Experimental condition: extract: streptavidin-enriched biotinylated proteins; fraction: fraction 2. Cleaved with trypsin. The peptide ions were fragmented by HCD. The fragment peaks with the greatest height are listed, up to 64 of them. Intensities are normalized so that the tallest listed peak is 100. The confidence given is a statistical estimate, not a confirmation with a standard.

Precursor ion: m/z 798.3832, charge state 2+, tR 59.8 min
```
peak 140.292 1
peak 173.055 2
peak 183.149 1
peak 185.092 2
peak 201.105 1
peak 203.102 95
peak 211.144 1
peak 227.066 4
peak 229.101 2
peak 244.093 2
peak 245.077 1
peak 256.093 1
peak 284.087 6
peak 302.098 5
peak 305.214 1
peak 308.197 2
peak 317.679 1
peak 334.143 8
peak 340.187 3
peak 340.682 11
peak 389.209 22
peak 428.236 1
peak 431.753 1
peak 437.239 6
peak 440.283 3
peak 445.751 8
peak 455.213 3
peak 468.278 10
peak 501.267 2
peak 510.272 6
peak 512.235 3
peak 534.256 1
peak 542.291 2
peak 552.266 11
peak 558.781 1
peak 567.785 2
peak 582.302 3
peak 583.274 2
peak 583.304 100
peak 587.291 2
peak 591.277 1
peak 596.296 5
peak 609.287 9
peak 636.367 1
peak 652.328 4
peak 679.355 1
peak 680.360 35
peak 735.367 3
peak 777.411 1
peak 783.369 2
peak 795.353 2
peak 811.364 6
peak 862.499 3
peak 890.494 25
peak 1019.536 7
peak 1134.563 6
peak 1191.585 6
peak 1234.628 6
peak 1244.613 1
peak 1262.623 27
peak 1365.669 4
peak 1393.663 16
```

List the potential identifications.
(tmtpro)-YDPPLEDGAMPS [99%]

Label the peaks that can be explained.
  173.055 internal-DG
  183.149 internal-PL-CO
  185.092 y_2-H2O
  201.105 internal-MP-CO
  203.102 y_2
  211.144 internal-PL
  227.066 internal-ED-H2O
  229.101 internal-MP
  244.093 internal-DGA
  245.077 internal-ED
  284.087 internal-EDG-H2O
  302.098 internal-EDG
  305.214 whole tag
  308.197 internal-PPL
  334.143 y_3
  340.187 internal-PLE
  437.239 internal-PPLE
  440.283 a_1
  455.213 internal-PLED
  468.278 b_1
  512.235 internal-PLEDG
  552.266 internal-PPLED
  583.274 internal-PLEDGA
  583.304 b_2
  609.287 internal-PPLEDG
  680.360 b_3
  777.411 b_4
  862.499 a_5
  890.494 b_5
  1019.536 b_6
  1134.563 b_7
  1191.585 b_8
  1234.628 a_9
  1244.613 b_9-H2O
  1262.623 b_9
  1365.669 a_10
  1393.663 b_10

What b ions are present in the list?
b1, b2, b3, b4, b5, b6, b7, b8, b9 and b10.

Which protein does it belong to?
F-actin-capping protein subunit beta (Capzb, P47757), residues 79 to 90.